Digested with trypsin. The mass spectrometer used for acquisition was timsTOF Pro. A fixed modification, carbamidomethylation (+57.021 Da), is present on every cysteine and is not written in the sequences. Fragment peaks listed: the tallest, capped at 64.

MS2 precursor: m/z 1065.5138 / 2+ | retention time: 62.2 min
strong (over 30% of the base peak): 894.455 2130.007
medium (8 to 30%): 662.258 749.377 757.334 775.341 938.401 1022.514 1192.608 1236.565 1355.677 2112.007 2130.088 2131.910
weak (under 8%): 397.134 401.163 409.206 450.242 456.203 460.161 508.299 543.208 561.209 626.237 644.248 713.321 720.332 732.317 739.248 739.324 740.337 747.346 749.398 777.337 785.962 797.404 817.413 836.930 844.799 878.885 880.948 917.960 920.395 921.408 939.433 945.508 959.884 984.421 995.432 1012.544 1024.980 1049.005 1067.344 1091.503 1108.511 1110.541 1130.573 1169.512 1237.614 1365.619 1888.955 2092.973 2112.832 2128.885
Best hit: GDAESTTIYGLQPGTEYTVK
Estimated probability: 90%
Other candidates: none
Molecular formula: C93H144N22O35
Monoisotopic mass: 2129.0164 Da
Backbone bonds with an ion: 9 of 19
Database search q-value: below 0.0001
Measured neutral mass: 2129.013 Da
Ions assigned: {"460.161": "b5", "543.208": "b6-H2O", "561.209": "b6", "644.248": "b7-H2O", "662.258": "b7", "747.346": "a8", "757.334": "b8-H2O", "775.341": "b8", "797.404": "y7", "894.455": "y8", "920.395": "b9-H2O", "938.401": "b9", "995.432": "b10", "1022.514": "y9", "1108.511": "b11", "1192.608": "y11", "1236.565": "b12", "1355.677": "y12", "2130.007": "precursor"}